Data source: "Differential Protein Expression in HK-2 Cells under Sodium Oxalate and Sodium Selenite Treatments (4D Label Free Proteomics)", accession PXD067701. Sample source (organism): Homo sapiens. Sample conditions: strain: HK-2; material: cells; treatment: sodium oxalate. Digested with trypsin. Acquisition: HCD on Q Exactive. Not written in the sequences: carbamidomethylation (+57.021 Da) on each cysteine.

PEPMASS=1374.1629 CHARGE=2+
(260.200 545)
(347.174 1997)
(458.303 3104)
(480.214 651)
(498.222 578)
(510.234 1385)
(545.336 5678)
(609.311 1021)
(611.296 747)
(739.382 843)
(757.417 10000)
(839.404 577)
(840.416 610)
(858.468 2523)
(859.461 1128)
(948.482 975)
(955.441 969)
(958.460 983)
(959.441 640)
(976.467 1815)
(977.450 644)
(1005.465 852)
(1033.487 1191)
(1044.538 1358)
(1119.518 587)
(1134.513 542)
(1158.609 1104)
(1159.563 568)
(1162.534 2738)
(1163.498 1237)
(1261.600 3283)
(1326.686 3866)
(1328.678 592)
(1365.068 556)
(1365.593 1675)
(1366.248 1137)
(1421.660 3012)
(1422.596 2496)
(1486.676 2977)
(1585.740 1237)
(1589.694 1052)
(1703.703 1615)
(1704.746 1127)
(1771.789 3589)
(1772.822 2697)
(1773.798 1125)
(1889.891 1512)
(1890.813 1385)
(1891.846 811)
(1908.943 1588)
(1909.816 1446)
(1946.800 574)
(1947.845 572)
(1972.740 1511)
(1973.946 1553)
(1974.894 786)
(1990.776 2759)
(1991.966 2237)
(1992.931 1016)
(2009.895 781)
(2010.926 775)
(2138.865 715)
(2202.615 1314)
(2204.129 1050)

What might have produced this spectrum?
- AFQYVETHGEVCPANWTPDSPTIK 99%

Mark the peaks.
y2+ = 260.20, y4+ = 458.30, y5+ = 545.34, y7+ = 757.42, y8+ = 858.47, y9+ = 1044.54, y10+ = 1158.61, y12+ = 1326.69, y17+ = 1908.94, b3+ = 347.17, b4+ = 510.23, b5+ = 609.31, b7+ = 839.40, b8+ = 976.47, b9+ = 1033.49, b10+ = 1162.53, b11+ = 1261.60, y18-H2O+ = 1991.97, y18-NH3+ = 1992.93, b8-H2O+ = 958.46, b8-NH3+ = 959.44, internal PDSPT = 498.22

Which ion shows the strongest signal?
The m/z 757.417 peak is y7+, meaning the last 7 residues (PDSPTIK), charge 1+.

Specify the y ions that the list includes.
y2, y4, y5, y7, y8, y9, y10, y12 and y17.

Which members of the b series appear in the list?
b3, b4, b5, b7, b8, b9, b10 and b11.

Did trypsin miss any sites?
No, none.